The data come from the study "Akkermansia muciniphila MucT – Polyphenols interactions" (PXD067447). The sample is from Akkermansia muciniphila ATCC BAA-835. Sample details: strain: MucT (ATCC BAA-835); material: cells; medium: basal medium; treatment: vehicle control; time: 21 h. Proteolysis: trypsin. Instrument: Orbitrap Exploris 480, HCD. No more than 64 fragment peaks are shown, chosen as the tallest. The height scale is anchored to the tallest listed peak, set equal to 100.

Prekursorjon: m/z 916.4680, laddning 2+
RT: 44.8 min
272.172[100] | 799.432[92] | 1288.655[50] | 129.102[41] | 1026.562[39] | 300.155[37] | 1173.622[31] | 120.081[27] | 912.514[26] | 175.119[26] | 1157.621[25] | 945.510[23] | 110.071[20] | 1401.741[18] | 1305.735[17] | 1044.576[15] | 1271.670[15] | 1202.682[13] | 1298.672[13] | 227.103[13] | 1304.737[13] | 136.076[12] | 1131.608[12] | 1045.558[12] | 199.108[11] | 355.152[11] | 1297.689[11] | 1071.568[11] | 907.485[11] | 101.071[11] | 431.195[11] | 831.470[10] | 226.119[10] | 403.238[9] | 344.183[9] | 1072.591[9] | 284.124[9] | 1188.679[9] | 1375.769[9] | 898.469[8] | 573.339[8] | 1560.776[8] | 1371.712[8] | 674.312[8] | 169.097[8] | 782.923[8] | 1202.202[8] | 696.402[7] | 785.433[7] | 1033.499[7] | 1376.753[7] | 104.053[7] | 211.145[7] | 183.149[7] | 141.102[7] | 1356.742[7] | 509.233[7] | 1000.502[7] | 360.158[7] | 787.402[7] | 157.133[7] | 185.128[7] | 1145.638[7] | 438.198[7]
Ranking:
- LADMLDFNLPEAVVER, 0.99
Monoisotopic mass: 1830.9186 Da
Precursor mass error: +1.6 ppm
Share of listed intensity explained: 39%
Backbone bonds with an ion: 10 of 15
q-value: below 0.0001
Protein match: Trigger factor (tig, B2UQZ3)
Location: 302-317
Observed mass: 1830.921 Da
Order not fixed by the main ion series: L1-A2, P10-E11, A12-E15
What each peak is: {"y1+": 175.119, "y5+": 573.339, "y7+": 799.432, "y8+": 912.514, "y9+": 1026.562, "y10+": 1173.622, "y11+": 1288.655, "y12+": 1401.741, "b2+": 185.128, "b3+": 300.155, "b4+": 431.195, "b9+": 1033.499, "a2+": 157.133, "internal-DML": 360.158, "immonium M": 104.053, "immonium F": 120.081}